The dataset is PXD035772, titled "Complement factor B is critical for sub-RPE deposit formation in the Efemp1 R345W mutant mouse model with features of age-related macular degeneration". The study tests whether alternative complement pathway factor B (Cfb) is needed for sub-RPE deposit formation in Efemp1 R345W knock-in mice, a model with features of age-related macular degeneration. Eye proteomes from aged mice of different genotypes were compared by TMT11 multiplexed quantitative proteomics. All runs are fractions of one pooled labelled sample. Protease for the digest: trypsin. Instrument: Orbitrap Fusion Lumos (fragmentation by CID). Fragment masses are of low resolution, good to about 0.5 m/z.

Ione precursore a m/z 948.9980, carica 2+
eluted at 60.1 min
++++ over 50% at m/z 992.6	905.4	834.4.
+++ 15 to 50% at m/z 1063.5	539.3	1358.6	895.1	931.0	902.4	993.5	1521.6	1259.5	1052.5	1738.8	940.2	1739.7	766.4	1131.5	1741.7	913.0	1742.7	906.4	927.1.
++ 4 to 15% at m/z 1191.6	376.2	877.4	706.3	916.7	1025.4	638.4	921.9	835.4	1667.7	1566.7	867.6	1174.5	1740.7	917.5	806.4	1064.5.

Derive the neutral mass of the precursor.
Neutral mass: 1895.981 Da; formula: (m/z − 1.00728) × 2.

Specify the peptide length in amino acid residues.
Residue count: 12.

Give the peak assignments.
376.2 y1 +K(+229.16), 539.3 y2 +Y, 638.4 y3 +V, 766.4 y4 +Q, 992.6 y6 +PE, 1063.5 y7 +A, 1191.6 y8 +Q, 1566.7 y11 +SC(+57.02)Q, 706.3 b4, 834.4 b5 +Q, 905.4 b6 +A, 1131.5 b8 +PE, 1259.5 b9 +Q, 1358.6 b10 +V, 1521.6 b11 +Y, 1174.5 y8-NH3, 806.4 a5, 877.4 y5-H2O or a6, 940.2 precursor-H2O++, 835.4 b5 13C, 906.4 b6 13C, 993.5 y6 13C, 1064.5 y7 13C

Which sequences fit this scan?
(+229.16)-TSC(+57.02)QQAPEQVYK(+229.16) - very strong, 99%

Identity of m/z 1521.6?
Ion: b11. m/z: 1521.6. Corresponds to the first 11 residues (TSCQQAPEQVY), charge 1+.

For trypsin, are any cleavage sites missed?
No site was missed.

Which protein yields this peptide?
Cholinephosphotransferase 1 (Chpt1, Q8C025), residues 384 to 395.